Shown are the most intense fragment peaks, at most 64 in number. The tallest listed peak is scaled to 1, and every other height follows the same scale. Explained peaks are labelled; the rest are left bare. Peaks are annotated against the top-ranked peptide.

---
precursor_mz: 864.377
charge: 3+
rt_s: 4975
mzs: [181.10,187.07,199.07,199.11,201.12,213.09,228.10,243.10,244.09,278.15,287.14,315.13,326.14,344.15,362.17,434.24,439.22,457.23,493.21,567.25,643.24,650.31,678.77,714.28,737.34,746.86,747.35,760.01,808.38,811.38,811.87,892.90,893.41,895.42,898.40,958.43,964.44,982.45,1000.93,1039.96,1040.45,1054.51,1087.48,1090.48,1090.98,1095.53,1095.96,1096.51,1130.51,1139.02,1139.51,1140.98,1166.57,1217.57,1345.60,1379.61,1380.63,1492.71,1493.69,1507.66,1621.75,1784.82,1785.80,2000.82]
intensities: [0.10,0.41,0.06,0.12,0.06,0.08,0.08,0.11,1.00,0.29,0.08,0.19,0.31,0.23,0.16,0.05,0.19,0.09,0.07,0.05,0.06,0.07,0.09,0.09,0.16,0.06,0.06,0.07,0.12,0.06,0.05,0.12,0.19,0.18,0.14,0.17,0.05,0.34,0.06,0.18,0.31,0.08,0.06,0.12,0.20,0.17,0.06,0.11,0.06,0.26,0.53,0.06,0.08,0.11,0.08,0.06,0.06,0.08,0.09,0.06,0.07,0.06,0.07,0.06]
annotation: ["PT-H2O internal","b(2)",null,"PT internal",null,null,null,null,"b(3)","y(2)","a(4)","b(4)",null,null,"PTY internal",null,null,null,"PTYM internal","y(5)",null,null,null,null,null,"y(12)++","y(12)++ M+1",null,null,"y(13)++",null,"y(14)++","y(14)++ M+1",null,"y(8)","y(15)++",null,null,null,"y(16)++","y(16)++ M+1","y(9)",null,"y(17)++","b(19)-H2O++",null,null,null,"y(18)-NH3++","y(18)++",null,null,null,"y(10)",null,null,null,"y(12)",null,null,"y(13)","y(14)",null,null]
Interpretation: DAGAPTYMYEFQYRPSFSSDMK
Confidence in the match: secure
Formula: C116H163N27O37S2; Calculated monoisotopic mass: 2590.1145 Da; Intensity explained: 54%; Protein: Liver carboxylesterase 1 (CES1, P23141); Residues: 439-460; Protein's organism: Homo sapiens; Residues whose order the peaks leave open: D1-A2, F11-Q12, P15-F17, S18-D20, M21-K22

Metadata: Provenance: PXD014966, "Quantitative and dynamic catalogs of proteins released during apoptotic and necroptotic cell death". Organism(s): Homo sapiens. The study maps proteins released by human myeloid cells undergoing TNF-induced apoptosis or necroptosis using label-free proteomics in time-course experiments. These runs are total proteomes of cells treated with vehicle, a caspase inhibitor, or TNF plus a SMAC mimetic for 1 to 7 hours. Experimental condition: time: 7 h; method: label-free. Protease used: trypsin. MS2 fragmentation method: HCD.